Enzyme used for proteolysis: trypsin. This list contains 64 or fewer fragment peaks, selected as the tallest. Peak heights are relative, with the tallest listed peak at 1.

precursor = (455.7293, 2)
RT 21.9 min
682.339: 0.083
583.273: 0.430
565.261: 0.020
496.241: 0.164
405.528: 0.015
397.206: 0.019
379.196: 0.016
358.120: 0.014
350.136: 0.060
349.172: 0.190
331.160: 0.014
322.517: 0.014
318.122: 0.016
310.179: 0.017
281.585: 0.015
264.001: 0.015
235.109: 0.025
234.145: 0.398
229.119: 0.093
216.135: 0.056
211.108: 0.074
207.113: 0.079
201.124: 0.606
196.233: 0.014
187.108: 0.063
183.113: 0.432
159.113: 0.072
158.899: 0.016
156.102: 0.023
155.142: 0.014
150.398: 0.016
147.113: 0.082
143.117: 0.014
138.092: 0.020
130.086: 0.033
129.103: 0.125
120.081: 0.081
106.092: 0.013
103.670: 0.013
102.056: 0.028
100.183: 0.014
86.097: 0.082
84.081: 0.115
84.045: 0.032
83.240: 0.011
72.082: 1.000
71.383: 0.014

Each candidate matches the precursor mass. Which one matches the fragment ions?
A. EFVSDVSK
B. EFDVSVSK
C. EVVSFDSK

Answer: C (EVVSFDSK).

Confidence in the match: 0.99
Peaks accounted for:
72.082,imm(V)
84.045,imm(E-H2O)
84.081,imm(K-NH3)
102.056,a1
120.081,imm(F)
129.103,y1-H2O
130.086,y1-NH3
147.113,y1
159.113,int VS-CO
187.108,int VS
201.124,a2
207.113,int SF-CO
211.108,b2-H2O
216.135,y2-H2O
229.119,b2
234.145,y2
235.109,int SF
310.179,b3-H2O
331.160,y3-H2O
349.172,y3
350.136,int SFD
397.206,b4-H2O
496.241,y4
565.261,y5-H2O
583.273,y5
682.339,y6